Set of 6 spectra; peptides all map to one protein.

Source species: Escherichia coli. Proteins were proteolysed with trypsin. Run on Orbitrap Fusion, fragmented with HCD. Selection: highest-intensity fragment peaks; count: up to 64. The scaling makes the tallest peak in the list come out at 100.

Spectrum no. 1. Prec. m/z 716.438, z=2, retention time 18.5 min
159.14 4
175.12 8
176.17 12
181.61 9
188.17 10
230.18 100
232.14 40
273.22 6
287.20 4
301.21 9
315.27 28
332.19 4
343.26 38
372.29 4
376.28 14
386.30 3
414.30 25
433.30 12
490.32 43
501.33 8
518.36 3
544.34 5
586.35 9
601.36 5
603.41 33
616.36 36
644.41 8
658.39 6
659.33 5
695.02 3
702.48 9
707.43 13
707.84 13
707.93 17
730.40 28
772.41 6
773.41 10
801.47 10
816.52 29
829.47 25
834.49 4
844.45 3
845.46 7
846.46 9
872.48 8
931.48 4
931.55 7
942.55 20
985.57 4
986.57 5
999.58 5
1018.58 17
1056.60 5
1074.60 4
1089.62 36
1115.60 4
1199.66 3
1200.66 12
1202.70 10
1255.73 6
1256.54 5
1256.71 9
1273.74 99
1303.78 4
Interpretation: [+229.1629]-IASDNVLGGK[+229.1629]
Probability correct: 0.99
Ion assignments: y1 = 376.28, y2 = 433.30, y3 = 490.32, y4 = 603.41, y5 = 702.48, y6 = 816.52, y7 = 931.55, y8 = 1018.58, y9 = 1089.62, b1 = 343.26, b2 = 414.30, b3 = 501.33, b4 = 616.36, b5 = 730.40, b6 = 829.47, b7 = 942.55, b8 = 999.58, b9 = 1056.60, a1 = 315.27, a2 = 386.30, a6 = 801.47, prec-H2O++ = 707.43, prec-NH3++ = 707.93

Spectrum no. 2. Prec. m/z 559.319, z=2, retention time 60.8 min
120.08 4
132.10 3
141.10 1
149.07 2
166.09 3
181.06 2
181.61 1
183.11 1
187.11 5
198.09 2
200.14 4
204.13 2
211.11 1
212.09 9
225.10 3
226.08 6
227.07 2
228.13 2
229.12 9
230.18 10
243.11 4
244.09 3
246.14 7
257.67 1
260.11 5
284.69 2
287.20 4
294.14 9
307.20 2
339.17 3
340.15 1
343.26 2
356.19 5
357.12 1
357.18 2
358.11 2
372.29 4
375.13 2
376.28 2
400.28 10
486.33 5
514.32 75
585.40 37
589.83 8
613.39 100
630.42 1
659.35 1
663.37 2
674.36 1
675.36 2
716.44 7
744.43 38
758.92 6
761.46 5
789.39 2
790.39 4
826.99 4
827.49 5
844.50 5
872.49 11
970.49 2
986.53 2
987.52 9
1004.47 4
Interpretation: [+229.1629]-GLNVMQNL
Probability correct: 0.99
Ion assignments: y1 = 132.10, y2 = 246.14, b1 = 287.20, b2 = 400.28, b3 = 514.32, b4 = 613.39, b5 = 744.43, b6 = 872.49, b7 = 986.53, y2-H2O = 228.13, y2-NH3 = 229.12, y3-H2O = 356.19, y3-NH3 = 357.18, a2 = 372.29, a3 = 486.33, a4 = 585.40, a5 = 716.44, a6 = 844.50, int QN = 243.11, int MQ = 260.11

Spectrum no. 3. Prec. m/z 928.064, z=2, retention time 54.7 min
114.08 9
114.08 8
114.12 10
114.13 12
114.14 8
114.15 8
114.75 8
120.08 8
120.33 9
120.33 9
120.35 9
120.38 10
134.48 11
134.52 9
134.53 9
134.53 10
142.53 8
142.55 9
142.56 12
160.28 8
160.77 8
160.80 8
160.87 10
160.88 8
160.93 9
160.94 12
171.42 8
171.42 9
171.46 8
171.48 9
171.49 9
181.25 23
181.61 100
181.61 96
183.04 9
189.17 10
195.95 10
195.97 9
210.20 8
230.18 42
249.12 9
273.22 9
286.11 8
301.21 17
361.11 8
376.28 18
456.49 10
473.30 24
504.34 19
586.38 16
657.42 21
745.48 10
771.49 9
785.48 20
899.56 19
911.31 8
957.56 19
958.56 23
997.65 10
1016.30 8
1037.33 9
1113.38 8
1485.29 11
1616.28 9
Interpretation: [+229.1629]-AATIAQLPDQIGAK[+229.1629]
Probability correct: 0.99
Ion assignments: y1 = 376.28, y3 = 504.34, y5 = 745.48, y7 = 957.56, b1 = 301.21, b3 = 473.30, b4 = 586.38, b5 = 657.42, b6 = 785.48, a1 = 273.22, y7 iso1 = 958.56

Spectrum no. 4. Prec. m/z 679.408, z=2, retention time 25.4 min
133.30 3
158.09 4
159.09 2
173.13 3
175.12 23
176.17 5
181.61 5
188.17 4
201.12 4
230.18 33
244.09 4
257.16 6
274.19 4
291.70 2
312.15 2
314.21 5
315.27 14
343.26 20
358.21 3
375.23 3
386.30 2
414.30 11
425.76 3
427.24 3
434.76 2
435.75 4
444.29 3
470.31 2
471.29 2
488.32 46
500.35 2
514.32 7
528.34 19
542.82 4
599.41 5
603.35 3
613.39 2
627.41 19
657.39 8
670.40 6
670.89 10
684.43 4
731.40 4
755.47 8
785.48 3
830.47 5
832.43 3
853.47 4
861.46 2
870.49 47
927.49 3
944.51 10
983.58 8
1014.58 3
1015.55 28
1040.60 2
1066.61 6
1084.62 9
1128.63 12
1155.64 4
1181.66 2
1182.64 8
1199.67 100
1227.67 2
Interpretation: [+229.1629]-LANVQDLTVR
Probability correct: 0.99
Ion assignments: y1 = 175.12, y2 = 274.19, y3 = 375.23, y4 = 488.32, y5 = 603.35, y6 = 731.40, y7 = 830.47, y8 = 944.51, y9 = 1015.55, b4 = 627.41, b5 = 755.47, b6 = 870.49, b7 = 983.58, b8 = 1084.62, y1-NH3 = 158.09, y2-NH3 = 257.16, y3-NH3 = 358.21, y4-H2O = 470.31, y4-NH3 = 471.29, y8-NH3 = 927.49, b6-NH3 = 853.47, b8-H2O = 1066.61, prec-H2O++ = 670.40, prec-NH3++ = 670.89, int TV-CO = 173.13, int TV = 201.12, int QD = 244.09, int LTV = 314.21

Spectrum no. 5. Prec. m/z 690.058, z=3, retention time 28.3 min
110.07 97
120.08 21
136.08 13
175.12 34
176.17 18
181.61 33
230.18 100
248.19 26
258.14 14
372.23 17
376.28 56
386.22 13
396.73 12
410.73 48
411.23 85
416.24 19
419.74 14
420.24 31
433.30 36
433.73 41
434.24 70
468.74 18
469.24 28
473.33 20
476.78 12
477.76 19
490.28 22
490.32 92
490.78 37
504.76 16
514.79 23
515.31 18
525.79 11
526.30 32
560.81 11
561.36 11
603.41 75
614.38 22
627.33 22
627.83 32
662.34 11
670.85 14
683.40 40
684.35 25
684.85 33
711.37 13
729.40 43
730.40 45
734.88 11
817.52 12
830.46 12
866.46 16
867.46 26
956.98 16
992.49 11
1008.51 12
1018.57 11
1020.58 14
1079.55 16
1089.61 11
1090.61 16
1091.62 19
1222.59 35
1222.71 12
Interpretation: [+229.1629]-GEVVS[+27.9949]HIASDNVLGGK[+229.1629]
Probability correct: 0.90
Ion assignments: y1 = 376.28, y2 = 433.30, y3 = 490.32, y4 = 603.41, y8 = 1018.57, y9 = 1089.61, b2 = 416.24, b3 = 515.31, b4 = 614.38, b5 = 729.40, b6 = 866.46, b6++ = 433.73, b7++ = 490.28, b8++ = 525.79, imm H = 110.07

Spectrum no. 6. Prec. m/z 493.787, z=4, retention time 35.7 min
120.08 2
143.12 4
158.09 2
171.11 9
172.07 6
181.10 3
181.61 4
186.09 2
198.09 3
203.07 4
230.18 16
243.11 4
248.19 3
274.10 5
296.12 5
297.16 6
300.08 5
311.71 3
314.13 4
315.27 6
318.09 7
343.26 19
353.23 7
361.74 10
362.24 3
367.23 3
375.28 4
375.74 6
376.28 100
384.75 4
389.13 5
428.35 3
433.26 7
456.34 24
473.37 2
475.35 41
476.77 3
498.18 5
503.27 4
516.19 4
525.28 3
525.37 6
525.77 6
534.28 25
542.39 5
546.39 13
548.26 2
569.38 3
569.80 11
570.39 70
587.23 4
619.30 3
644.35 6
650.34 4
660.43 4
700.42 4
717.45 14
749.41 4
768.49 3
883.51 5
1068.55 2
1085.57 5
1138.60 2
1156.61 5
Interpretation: [+229.1629]-LINPTDSDAVGNAVK[+229.1629]
Probability correct: 0.99
Ion assignments: y1 = 376.28, y2 = 475.35, y3 = 546.39, y4 = 660.43, y5 = 717.45, b1 = 343.26, b2 = 456.34, b3 = 570.39, b5 = 768.49, b6 = 883.51, b8 = 1085.57, b9 = 1156.61, y5-NH3 = 700.42, y11-H2O++ = 644.35, b8-NH3 = 1068.55, b9-H2O = 1138.60, a1 = 315.27, a2 = 428.35, a3 = 542.39, int AV-CO = 143.12, int NA-CO = 158.09, int AV = 171.11, int GN = 172.07, int NA = 186.09, int DS = 203.07, int GNA = 243.11

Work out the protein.
Ribose import binding protein RbsB (rbsB, P02925).

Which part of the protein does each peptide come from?
LANVQDLTVR (72-81), LINPTDSDAVGNAVK (87-101), GEVVSHIASDNVLGGK (120-135), IASDNVLGGK (126-135), GLNVMQNL (194-201), AATIAQLPDQIGAK (255-268).

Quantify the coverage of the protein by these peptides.
Sequence coverage: 63/296 residues, 21%.